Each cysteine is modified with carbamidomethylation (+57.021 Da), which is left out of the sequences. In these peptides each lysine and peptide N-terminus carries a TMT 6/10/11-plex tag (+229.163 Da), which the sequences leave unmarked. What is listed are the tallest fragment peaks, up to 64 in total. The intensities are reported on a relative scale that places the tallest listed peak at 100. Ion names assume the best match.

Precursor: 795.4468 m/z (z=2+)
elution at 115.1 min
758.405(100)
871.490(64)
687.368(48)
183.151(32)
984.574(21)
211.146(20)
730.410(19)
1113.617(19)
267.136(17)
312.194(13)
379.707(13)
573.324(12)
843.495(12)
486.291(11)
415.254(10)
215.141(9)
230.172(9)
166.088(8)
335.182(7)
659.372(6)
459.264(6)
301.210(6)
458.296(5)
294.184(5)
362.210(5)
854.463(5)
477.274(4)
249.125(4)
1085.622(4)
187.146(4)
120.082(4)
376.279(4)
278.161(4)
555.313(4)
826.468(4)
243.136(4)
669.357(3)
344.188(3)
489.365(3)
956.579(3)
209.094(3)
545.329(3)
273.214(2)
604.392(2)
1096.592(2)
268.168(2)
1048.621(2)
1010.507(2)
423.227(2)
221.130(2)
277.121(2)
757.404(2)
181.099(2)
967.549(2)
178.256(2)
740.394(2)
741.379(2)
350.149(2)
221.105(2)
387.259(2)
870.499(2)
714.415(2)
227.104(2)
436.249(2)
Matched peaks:
758.405  b6
871.490  b7
687.368  b5
183.151  int. PL-CO
984.574  b8
211.146  int. PL
730.410  a6
1113.617  b9
267.136  y2
312.194  int. PLT
573.324  b4
843.495  a7
486.291  b3
415.254  b2
215.141  int. LT
230.172  tag ion
166.088  y1
659.372  a5
459.264  y4-H2O
301.210  b1
458.296  a3
294.184  int. PLT-H2O
362.210  y3-H2O
854.463  b7-NH3
477.274  y4
249.125  y2-H2O
1085.622  a9
187.146  int. LT-CO
120.082  Imm-F
555.313  b4-H2O
243.136  int. IE
669.357  b5-H2O
956.579  a8
209.094  int. EP-H2O
545.329  a4
273.214  a1
1096.592  b9-NH3
967.549  b8-NH3
740.394  b6-H2O
741.379  b6-NH3
387.259  a2
227.104  int. EP
Putative IDs:
  ANASNAIIEPLTF 99%
Modified residues: only the fixed ones
Formula: C69[13C]4H117N16[15N]O22
Monoisotopic mass: 1588.8664 Da
Matched intensity: 89%
Backbone bonds with an ion: 11 of 12
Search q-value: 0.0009
Source protein: GntR domain protein (Dhaf_4519, B8FWM2)
Organism: Desulfitobacterium hafniense
Cleavage: one end was not made by the enzyme

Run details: Derived from Desulfitobacterium hafniense DCB-2. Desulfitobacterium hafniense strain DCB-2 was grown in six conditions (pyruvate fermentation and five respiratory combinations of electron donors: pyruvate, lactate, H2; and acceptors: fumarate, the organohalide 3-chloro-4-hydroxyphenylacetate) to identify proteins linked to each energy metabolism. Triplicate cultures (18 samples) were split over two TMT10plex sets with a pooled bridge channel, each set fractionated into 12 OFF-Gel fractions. Experimental condition: strain: DCB-2; material: cells; extract: OFF-Gel peptide fraction; fraction: 01. enzyme=trypsin. The mass spectrometer used was Orbitrap Fusion Lumos, with HCD as the fragmentation method.